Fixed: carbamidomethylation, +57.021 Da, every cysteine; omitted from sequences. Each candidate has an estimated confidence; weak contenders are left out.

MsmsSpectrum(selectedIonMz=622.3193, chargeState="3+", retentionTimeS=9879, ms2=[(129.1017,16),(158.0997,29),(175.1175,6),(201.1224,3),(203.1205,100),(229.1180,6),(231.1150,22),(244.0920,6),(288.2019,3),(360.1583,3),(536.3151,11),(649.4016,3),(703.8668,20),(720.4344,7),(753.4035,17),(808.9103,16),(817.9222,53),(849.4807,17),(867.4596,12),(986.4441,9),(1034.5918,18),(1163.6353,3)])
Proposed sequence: MVEVNEEGKEALTLFR
Estimated probability: 98%
Molecular formula: C81H133N21O27S
Monoisotopic mass: 1863.9400 Da
Matched intensity: 85%
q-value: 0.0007
Source protein: Pseudouridine synthase (rluC, A0A140FW35)
Protein positions: 208-223
Protein's organism: Pseudomonas putida
Measured neutral mass: 1863.936 Da
Identified fragments: y1+ (175.1175), internal-VE-CO (201.1224), a2+ (203.1205), internal-VE (229.1180), b2+ (231.1150), internal-NE (244.0920), b3+ (360.1583), y4+ (536.3151), y5+ (649.4016), y12++ (703.8668), y6+ (720.4344), y13++ (753.4035), y14-H2O++ (808.9103), y14++ (817.9222), y7+ (849.4807), y15++ (867.4596), y9+ (1034.5918), y10+ (1163.6353)

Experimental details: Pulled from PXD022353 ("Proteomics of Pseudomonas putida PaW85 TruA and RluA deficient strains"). The sample analysed here came from Pseudomonas putida KT2440. The protease here was trypsin. MS instrument: LTQ Orbitrap XL.